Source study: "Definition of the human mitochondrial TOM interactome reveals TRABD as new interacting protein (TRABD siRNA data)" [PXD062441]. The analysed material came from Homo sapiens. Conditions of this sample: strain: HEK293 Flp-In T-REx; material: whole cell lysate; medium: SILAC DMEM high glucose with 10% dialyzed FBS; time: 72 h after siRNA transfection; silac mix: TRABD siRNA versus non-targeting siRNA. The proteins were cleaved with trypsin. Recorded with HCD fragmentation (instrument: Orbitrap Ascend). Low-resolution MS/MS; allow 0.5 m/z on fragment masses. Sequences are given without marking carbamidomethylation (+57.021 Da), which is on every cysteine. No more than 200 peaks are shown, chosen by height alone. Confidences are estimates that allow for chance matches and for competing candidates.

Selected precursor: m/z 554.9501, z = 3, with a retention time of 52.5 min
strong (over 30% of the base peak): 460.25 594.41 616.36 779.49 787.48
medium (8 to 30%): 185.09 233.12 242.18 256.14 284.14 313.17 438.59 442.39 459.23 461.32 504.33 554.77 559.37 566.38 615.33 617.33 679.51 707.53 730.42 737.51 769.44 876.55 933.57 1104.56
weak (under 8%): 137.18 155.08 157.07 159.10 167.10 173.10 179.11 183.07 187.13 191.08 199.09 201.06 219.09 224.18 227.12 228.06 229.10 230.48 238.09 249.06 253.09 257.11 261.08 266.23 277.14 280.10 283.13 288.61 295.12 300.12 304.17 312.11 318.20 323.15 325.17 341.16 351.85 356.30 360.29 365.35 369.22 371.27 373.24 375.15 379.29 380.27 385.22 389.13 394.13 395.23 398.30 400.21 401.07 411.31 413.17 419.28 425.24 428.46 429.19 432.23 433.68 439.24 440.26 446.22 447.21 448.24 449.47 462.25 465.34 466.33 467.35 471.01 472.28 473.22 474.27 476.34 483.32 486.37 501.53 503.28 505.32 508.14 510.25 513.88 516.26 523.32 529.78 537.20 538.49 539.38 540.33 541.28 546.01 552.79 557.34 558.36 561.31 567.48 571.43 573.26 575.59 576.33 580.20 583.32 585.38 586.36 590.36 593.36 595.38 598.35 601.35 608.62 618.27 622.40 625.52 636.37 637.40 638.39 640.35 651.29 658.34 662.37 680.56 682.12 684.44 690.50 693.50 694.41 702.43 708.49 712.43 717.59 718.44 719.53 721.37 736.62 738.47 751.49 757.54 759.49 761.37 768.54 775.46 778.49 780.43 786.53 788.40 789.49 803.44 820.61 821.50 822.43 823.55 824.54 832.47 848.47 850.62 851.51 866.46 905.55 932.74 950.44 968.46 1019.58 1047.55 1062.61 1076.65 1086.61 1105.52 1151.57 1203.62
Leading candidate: K(+8)FYGPEGPYGVFAGR(+10)
Confidence: very strong
Also possible: none
Modifications: a heavy SILAC label on K1 and a heavy SILAC label on R15 | Chemical formula: C67[13C]12H109N13[15N]6O20 | Calculated monoisotopic mass: 1661.8321 Da | Precursor mass error: -2.2 ppm | Matched intensity: 43% | Bonds covered: 12 of 14 | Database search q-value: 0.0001 | Source protein: Membrane-associated progesterone receptor component 1 (PGRMC1, O00264) | Location: 105-119 | Protein's organism: Homo sapiens
Marked peaks: y1 +R(+10) = 185.09, y2 +G = 242.18, y3 +A = 313.17, y4 +F = 460.25, y5 +V = 559.37, y6 +G = 616.36, y7 +Y = 779.49, y8 +P = 876.55, y8++ = 438.59, y9 +G = 933.57, y10 +E = 1062.61, b2 +K(+8)F = 284.14, b4 +YG = 504.33, b5 +P = 601.35, b6 +E = 730.42, b7 +G = 787.48, b9 +PY = 1047.55, b10 +G = 1104.56, b11 +V = 1203.62, b7-H2O = 769.44, a2 = 256.14, y4 iso1 = 461.32, b4 iso1 = 505.32, y6 iso1 = 617.33, y7 iso1 = 780.43, b7 iso1 = 788.40, b10 iso1 = 1105.52